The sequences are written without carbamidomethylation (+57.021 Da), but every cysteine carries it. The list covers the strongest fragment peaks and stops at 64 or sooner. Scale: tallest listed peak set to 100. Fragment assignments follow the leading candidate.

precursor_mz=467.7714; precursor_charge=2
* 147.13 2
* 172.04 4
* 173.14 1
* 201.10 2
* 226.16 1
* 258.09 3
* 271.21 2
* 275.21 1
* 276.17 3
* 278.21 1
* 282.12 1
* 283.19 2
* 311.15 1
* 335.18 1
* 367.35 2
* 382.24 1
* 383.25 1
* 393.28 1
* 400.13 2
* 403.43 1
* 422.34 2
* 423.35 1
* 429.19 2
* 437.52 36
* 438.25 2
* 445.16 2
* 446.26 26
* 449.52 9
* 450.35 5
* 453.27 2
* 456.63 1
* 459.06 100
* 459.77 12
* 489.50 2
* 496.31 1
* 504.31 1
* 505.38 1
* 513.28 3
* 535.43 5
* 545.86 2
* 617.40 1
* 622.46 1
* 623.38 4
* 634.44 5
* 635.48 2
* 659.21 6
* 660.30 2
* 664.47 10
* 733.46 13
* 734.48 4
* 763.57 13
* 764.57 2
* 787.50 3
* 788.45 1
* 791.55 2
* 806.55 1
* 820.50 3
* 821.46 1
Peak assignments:
422.34 y(3) +FKK
535.43 y(4) +L
664.47 y(5) +E
763.57 y(6) +V
172.04 b(1) +(carb)-Q
513.28 b(4) +VEL
459.06 p-H2O^2
764.57 y(6) iso1
What it could be:
1) (carb)-QVELFKK [85%]
Formula: C43H71N11O12
Calculated monoisotopic mass: 933.5284 Da
Precursor mass error: -0.1 ppm
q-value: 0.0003
Neutral mass: 933.528 Da

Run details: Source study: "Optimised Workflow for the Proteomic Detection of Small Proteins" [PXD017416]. The analysed material came from Bacillus subtilis subsp. subtilis str. 168. Sample details: strain: 168 trp+; material: cells; extract: Lys-C digest; method: LTQ Orbitrap Elite, CID. Fragment ions were generated by CID. Low-resolution MS/MS; allow 0.5 m/z on fragment masses.